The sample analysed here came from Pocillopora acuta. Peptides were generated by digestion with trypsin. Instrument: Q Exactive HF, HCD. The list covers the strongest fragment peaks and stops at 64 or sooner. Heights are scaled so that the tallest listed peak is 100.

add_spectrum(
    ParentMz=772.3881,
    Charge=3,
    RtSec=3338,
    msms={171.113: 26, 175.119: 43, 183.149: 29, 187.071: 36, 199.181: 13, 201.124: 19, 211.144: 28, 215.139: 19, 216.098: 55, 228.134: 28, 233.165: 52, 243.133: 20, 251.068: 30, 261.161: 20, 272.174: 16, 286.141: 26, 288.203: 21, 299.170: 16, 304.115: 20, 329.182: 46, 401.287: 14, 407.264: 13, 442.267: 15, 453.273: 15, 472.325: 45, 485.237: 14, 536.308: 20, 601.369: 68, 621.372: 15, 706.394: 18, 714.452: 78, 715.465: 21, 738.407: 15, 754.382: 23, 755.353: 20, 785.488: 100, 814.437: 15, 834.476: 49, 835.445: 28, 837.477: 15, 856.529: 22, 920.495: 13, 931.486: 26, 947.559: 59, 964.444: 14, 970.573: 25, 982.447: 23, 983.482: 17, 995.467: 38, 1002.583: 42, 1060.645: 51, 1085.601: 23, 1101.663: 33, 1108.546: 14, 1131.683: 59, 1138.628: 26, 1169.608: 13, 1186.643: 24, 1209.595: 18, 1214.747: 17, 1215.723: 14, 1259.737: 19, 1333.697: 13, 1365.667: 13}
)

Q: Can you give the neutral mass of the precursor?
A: 2314.142 Da. Working: subtract the proton mass 1.00728 from the m/z, then multiply by 3.

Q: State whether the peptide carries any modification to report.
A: No reportable modification.

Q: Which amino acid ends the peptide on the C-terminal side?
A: Residue: arginine (R).

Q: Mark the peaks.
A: y1 +R at 175.119, y2 +L at 288.203, y3 +I at 401.287, y4 +A at 472.325, y5 +E at 601.369, y6 +L at 714.452, y7 +A at 785.488, y8 +A at 856.529, y9 +N at 970.573, y10 +D at 1085.601, y11 +T at 1186.643, b2 +FL at 261.161, b9 at 982.447, y11-NH3 at 1169.608, b9-H2O at 964.444, a2 at 233.165

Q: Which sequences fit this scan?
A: FLGDYTDGLFTDNAALEAILR (0.99)
Probable co-eluting peptide: GEVQALLNAIEFLK, charge 2, m/z 772.94; its peaks: b2 at 187.071, b3 at 286.141, y3 at 407.264, b5 at 485.237, y4 at 536.308, y7 at 834.476, y8 at 947.559, y9 at 1060.645, y10 at 1131.683, y11 at 1259.737